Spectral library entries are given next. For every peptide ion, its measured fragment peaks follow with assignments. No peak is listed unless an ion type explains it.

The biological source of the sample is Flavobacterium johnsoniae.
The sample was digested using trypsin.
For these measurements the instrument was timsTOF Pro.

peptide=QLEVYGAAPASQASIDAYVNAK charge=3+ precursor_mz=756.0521
(242.149, 10) b2
(287.133, 15) int ASQ
(371.188, 10) b3
(384.189, 20) int PASQ
(431.258, 23) y4
(449.202, 8) int EVYG
(453.232, 31) b4-NH3
(455.223, 19) int PASQA
(542.258, 6) int PASQAS
(581.292, 8) y11-H2O^2
(594.336, 15) y5
(662.351, 6) a6
(665.360, 17) y6
(690.343, 11) b6
(744.361, 28) b7-NH3
(761.388, 47) b7
(780.382, 100) y7
(814.422, 20) b8-H2O
(815.399, 11) b8-NH3
(832.418, 65) b8
(893.475, 44) y8
(929.470, 32) b9
(980.507, 32) y9
(1000.501, 6) b10
(1051.543, 23) y10
(1052.551, 28) y10 isotope
(1087.550, 6) b11
(1266.624, 13) y12
(1434.731, 18) y14
Posterior probability: 0.99

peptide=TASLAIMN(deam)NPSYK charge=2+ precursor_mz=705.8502
(242.112, 20) b3-H2O
(260.124, 23) b3
(426.236, 83) b5-H2O
(539.322, 28) b6-H2O
(557.336, 17) b6
(576.291, 20) y10^2
(608.301, 48) y5
(610.807, 16) y11-H2O^2
(723.321, 54) y6
(854.368, 100) y7
(967.457, 79) y8
(1038.499, 90) y9
Posterior probability: 0.95

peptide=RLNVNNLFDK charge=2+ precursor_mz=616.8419
(262.135, 31) y2
(409.215, 58) y3
(522.296, 22) y4
(569.351, 16) a5
(597.337, 19) b5
(607.840, 90) precursor-H2O^2
(711.394, 100) b6
(750.377, 31) y6
(824.474, 20) b7
Posterior probability: 0.99

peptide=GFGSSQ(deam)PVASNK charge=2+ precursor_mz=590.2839
(308.176, 8) y6^2
(348.183, 6) y3
(349.153, 8) b4
(419.225, 20) y4
(450.730, 6) y9-H2O^2
(479.233, 16) y10-H2O^2
(518.294, 12) y5
(547.220, 7) b6-H2O
(548.207, 5) b6-NH3
(565.228, 13) b6
(581.280, 52) precursor-H2O^2
(615.346, 100) y6
(644.268, 5) b7-H2O
(662.286, 6) b7
(744.391, 29) y7
(761.341, 6) b8
(814.384, 3) b9-H2O
(831.422, 52) y8
(832.381, 4) b9
(918.463, 15) y9
(919.415, 3) b10
(957.464, 3) y10-H2O
(975.472, 81) y10
(1033.465, 4) b11
Posterior probability: 0.99